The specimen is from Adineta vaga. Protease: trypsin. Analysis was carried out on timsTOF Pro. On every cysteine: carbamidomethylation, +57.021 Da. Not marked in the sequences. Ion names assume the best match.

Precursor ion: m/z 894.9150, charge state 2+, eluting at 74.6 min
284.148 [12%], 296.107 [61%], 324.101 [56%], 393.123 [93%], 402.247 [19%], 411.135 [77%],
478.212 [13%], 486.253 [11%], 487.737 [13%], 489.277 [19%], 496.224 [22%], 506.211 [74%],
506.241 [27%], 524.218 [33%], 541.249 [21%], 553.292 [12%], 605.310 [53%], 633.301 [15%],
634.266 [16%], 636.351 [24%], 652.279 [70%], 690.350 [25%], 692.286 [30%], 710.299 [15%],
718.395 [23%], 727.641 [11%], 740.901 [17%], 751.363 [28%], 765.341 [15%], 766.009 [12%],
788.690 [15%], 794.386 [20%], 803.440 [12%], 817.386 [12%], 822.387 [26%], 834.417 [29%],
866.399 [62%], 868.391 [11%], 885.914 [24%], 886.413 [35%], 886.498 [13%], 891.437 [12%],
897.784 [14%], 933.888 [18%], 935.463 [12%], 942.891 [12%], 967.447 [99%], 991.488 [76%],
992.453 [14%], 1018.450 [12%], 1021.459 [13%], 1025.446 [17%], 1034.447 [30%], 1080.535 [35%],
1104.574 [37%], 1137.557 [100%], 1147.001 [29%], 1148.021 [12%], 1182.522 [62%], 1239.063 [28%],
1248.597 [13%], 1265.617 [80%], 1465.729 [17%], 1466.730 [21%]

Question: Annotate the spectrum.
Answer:
- 402.247: y3
- 489.277: y4
- 636.351: y5
- 751.363: y6
- 866.399: y7
- 967.447: y8
- 1080.535: y9
- 1137.557: y10
- 1265.617: y11
- 633.301: y11++
- 1465.729: y13
- 324.101: b2
- 411.135: b3
- 524.218: b4
- 652.279: b5
- 822.387: b7
- 1248.597: y11-NH3
- 393.123: b3-H2O
- 506.211: b4-H2O
- 634.266: b5-H2O
- 296.107: a2
- 496.224: a4
- 794.386: a7
- 885.914: precursor-H2O++
- 886.413: precursor-NH3++
- 1466.730: y13 isotope

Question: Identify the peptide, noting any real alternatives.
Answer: CYSIQGLTDDFSNLR [near certain]

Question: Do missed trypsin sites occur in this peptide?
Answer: Missed cleavages: none.